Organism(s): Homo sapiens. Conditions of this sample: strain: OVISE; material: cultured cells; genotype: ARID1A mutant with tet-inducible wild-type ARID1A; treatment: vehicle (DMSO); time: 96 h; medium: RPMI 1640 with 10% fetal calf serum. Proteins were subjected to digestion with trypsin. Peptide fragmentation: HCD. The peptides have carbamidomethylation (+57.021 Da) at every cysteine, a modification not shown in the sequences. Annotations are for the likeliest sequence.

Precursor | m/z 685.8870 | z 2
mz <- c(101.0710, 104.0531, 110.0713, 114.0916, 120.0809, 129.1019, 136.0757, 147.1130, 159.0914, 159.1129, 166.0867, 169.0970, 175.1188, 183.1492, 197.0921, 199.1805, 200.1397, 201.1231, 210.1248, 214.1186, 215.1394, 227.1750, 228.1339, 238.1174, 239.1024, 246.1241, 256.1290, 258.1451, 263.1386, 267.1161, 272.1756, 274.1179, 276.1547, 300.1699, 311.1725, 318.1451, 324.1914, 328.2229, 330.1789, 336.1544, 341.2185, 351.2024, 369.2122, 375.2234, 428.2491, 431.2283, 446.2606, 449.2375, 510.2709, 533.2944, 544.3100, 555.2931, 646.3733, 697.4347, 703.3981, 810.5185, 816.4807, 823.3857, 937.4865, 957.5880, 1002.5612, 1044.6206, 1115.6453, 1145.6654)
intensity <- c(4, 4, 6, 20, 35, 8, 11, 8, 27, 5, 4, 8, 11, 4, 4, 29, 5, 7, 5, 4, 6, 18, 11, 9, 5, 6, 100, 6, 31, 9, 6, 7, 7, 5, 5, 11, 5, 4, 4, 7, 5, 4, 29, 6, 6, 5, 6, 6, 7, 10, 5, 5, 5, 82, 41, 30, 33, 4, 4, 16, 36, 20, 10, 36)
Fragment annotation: a1+ at 114.0916; y1-H2O+ at 129.1019; y1+ at 147.1130; immonium W at 159.0914; int. LS at 201.1231; a2+ at 228.1339; b2-H2O+ at 238.1174; b2-NH3+ at 239.1024; b2+ at 256.1290; y2-H2O+ at 258.1451; int. IW-CO at 272.1756; y2+ at 276.1547; int. IW at 300.1699; a3+ at 341.2185; b3-H2O+ at 351.2024; b3+ at 369.2122; y3+ at 375.2234; y4-H2O+ at 428.2491; y4+ at 446.2606; y5+ at 533.2944; b4+ at 555.2931; y6+ at 646.3733; y7+ at 703.3981; y8+ at 816.4807; y9+ at 1002.5612; y10+ at 1115.6453
Candidate sequences: {"[+42.0106]-VNIWLGLSAVEK": "99%"}
PTMs: acetylation on the N-terminus
Calculated mass: 1369.7606 Da
Neutral mass: 1369.759 Da
Order taken from the database: V1-N2